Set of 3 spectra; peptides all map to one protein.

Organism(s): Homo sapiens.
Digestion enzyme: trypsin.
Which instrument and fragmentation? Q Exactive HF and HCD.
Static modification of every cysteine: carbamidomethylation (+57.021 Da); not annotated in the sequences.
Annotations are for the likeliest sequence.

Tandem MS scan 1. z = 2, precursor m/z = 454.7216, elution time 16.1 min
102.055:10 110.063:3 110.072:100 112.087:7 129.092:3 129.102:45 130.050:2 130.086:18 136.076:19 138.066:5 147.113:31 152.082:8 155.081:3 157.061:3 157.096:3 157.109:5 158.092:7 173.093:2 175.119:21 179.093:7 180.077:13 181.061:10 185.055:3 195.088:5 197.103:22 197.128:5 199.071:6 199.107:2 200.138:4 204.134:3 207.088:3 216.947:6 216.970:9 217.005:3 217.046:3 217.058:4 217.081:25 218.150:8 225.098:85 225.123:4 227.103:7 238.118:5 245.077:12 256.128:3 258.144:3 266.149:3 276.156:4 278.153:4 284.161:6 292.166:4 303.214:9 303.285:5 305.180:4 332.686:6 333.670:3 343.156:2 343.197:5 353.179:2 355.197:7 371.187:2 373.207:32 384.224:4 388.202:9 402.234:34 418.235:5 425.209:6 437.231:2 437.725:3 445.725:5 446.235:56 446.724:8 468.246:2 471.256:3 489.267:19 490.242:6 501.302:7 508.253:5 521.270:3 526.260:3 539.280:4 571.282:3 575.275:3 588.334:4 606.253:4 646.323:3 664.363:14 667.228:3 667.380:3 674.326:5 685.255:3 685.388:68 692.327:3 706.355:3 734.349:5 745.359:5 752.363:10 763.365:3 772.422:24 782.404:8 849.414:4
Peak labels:
| m/z | ion |
|---|---|
| 147.113 | y1 +K |
| 276.156 | y2 +E |
| 373.207 | y3 +P |
| 501.302 | y4 +K |
| 664.363 | y5 +Y |
| 332.686 | y5++ |
| 245.077 | b2 +DE |
| 129.102 | y1-H2O |
| 130.086 | y1-NH3 |
| 258.144 | y2-H2O |
| 355.197 | y3-H2O |
| 388.202 | y6-H2O++ |
| 217.081 | a2 |
| 102.055 | imm E |
| 136.076 | imm Y |
Peptide call: DEYKPEK
Probability correct: 0.98
Probably co-isolated: HSPVSPSAK, 2+, precursor 455.24. Ions: y2 218.150, b2 225.098, y3 305.180, y4 402.234, y5 489.267, b5 508.253, y6 588.334, y7 685.388, y8 772.422

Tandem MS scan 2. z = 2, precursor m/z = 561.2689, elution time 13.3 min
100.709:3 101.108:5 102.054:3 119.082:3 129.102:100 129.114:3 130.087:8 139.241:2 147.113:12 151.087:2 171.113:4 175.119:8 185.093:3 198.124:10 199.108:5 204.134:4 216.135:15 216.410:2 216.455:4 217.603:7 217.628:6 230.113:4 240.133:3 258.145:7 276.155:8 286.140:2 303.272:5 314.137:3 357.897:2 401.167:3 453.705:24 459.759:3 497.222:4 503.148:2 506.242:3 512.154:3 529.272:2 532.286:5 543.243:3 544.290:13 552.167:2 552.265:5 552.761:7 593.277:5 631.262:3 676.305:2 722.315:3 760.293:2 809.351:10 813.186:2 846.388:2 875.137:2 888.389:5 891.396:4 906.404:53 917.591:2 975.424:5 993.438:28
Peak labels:
| m/z | ion |
|---|---|
| 147.113 | y1 +K |
| 276.155 | y2 +E |
| 506.242 | y4 +TE |
| 593.277 | y5 +S |
| 722.315 | y6 +E |
| 809.351 | y7 +S |
| 906.404 | y8 +P |
| 453.705 | y8++ |
| 993.438 | y9 +S |
| 497.222 | y9++ |
| 216.135 | b2 +KS |
| 846.388 | b8 |
| 975.424 | b9 +E |
| 129.102 | y1-H2O |
| 130.087 | y1-NH3 |
| 258.145 | y2-H2O |
| 888.389 | y8-H2O |
| 198.124 | b2-H2O |
| 199.108 | b2-NH3 |
| 101.108 | a1 |
| 552.265 | p-H2O++ |
| 552.761 | p-NH3++ |
| 185.093 | int. SP |
| 314.137 | int. PSE |
| 401.167 | int. SPSE |
| 102.054 | imm E |
Peptide call: KSPSESTEEK
Probability correct: 0.99

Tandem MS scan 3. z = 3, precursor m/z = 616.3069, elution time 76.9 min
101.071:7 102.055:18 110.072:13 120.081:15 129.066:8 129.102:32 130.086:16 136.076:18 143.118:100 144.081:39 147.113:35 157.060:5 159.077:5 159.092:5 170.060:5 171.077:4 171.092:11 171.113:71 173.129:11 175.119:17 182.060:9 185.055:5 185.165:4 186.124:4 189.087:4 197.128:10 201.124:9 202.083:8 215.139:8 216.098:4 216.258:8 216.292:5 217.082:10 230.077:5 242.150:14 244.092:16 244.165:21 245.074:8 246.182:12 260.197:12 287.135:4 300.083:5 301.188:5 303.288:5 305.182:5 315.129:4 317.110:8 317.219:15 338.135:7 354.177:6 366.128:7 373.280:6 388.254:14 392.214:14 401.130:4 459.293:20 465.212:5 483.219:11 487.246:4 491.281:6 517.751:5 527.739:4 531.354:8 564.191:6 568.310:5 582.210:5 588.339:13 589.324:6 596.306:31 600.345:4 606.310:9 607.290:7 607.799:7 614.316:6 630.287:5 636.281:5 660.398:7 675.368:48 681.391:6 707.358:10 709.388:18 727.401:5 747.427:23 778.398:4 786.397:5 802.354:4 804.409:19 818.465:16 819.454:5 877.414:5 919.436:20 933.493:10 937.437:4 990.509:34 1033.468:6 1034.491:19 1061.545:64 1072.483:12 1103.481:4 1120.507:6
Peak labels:
| m/z | ion |
|---|---|
| 147.113 | y1 +K |
| 260.197 | y2 +L |
| 317.219 | y3 +G |
| 388.254 | y4 +A |
| 459.293 | y5 +A |
| 588.339 | y6 +E |
| 675.368 | y7 +S |
| 804.409 | y8 +E |
| 919.436 | y9 +D |
| 1033.468 | y10 +N |
| 1120.507 | y11 +S |
| 244.092 | b3 +EGG |
| 614.316 | b6 +KEL |
| 727.401 | b7 +L |
| 630.287 | b12++ |
| 129.102 | y1-H2O |
| 130.086 | y1-NH3 |
| 786.397 | y8-H2O |
| 1103.481 | y11-NH3 |
| 354.177 | b4-H2O |
| 483.219 | b5-H2O |
| 596.306 | b6-H2O |
| 709.388 | b7-H2O |
| 102.055 | a1 |
| 159.077 | a2 |
| 216.098 | a3 |
| 317.110 | int. SND |
Peptide call: EGGKELLSNDESEAAGLK
Probability correct: 0.99
Probably co-isolated: AVAGDASESALLK, 2+, precursor 616.33. Ions: b2 171.113, b3 242.150, y3 373.280, y7 747.427, y8 818.465, y9 933.493, y10 990.509, y11 1061.545

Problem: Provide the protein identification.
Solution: PH and SEC7 domain-containing protein 3 (PSD3, Q9NYI0).

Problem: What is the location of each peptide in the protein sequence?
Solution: KSPSESTEEK (747-756), DEYKPEK (829-835), EGGKELLSNDESEAAGLK (990-1007).

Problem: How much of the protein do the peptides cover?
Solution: Out of 1048 residues, 35; that is 3%.